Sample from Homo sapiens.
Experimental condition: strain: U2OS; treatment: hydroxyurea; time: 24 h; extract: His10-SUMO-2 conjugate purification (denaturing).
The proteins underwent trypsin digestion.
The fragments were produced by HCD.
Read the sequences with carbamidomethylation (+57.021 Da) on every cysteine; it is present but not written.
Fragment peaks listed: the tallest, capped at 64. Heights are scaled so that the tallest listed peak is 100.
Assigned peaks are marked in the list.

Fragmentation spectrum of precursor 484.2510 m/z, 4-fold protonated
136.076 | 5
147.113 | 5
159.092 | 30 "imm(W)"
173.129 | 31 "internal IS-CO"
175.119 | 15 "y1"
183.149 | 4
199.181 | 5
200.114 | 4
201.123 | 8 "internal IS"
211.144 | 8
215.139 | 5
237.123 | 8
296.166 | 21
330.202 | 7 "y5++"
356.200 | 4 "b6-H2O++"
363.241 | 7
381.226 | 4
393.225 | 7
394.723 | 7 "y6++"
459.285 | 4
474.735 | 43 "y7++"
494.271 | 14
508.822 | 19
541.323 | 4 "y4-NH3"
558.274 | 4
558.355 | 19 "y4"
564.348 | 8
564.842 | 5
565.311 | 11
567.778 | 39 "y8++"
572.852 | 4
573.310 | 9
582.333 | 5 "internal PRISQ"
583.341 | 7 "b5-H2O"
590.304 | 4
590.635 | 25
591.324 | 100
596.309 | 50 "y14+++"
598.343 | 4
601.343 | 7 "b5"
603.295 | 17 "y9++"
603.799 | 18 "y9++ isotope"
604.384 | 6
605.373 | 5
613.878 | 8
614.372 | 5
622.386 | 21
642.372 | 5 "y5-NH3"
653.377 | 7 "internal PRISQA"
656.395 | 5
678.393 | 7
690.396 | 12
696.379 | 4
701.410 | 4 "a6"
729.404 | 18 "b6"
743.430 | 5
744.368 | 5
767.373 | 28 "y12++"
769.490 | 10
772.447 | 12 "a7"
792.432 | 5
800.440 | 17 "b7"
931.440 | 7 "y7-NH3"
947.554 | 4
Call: FPRISQAWCETNLRR
Certainty: 99%
Next best: none
Modified residues: only the fixed ones
Formula: C84H132N28O23S
Monoisotopic mass: 1932.9741 Da
Mass error: +0.4 ppm
Intensity explained: 51%
Bond coverage: 10 of 14
Stretches of unproven order: P2-R3, I4-S5, N12-R14